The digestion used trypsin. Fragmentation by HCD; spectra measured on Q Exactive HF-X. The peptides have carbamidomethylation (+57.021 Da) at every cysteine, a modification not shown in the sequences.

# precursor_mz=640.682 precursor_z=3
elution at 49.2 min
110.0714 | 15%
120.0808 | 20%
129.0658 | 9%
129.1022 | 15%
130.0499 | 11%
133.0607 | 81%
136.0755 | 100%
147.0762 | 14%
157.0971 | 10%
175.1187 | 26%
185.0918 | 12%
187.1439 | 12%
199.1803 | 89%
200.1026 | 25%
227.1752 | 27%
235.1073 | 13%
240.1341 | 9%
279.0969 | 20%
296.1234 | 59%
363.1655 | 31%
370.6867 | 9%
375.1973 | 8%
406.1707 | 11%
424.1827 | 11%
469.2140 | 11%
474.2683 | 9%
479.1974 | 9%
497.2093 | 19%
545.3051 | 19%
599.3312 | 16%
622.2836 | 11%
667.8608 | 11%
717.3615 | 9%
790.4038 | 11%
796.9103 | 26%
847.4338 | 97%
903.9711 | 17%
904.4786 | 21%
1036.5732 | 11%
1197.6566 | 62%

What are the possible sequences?
LLTGNSHPELAK(gg)AVAER [secure, 99%]

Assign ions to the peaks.
y15++ 847.4338
a2+ 199.1803
y10+ 1197.6566
b2+ 227.1752
y1+ 175.1187
y14++ 796.9103
y16++ isotope 904.4786
y5+ 545.3051
y16++ 903.9711
y10++ 599.3312
immonium H 110.0714
y11++ 667.8608
y4+ 474.2683
y3+ 375.1973

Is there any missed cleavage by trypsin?
Zero missed sites.